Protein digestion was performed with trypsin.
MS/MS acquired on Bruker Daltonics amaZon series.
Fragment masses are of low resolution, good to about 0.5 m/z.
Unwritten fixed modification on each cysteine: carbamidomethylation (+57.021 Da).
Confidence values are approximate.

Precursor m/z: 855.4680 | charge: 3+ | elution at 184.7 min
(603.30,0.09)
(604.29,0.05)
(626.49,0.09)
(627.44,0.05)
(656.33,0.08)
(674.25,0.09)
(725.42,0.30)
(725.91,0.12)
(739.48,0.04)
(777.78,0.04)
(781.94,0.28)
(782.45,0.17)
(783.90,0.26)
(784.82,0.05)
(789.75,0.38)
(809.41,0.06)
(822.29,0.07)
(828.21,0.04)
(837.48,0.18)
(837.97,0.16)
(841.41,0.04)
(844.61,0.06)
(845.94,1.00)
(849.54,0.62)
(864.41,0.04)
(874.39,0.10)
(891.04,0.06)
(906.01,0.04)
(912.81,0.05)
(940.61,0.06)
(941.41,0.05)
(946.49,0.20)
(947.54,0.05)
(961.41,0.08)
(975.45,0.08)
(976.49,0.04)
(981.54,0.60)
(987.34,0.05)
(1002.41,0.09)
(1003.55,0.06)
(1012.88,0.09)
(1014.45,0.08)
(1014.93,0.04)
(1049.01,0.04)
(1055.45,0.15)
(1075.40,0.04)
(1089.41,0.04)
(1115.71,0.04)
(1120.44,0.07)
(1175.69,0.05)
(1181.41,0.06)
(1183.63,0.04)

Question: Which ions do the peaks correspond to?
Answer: {"b5": 603.30, "b5 M+1": 604.29, "y6": 626.49, "b6-H2O": 656.33, "b6": 674.25, "y13(2+)": 725.42, "y7": 739.48, "y14(2+)": 781.94, "y21(3+)": 789.75, "y15(2+)": 845.94, "p-H2O(3+)": 849.54, "b8": 874.39, "y17(2+)": 946.49, "b17-NH3(2+) or b17-H2O(2+)": 961.41, "y9": 975.45, "y9 M+1": 976.49, "y18(2+)": 981.54, "b9": 1002.41, "b9 M+1": 1003.55, "y19(2+)": 1055.45, "b10": 1115.71, "y21(2+)": 1183.63}

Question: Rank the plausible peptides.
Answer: TPQEFATVQLPYDVVHIPLGALR
Confidence: confident
Other contenders: n/a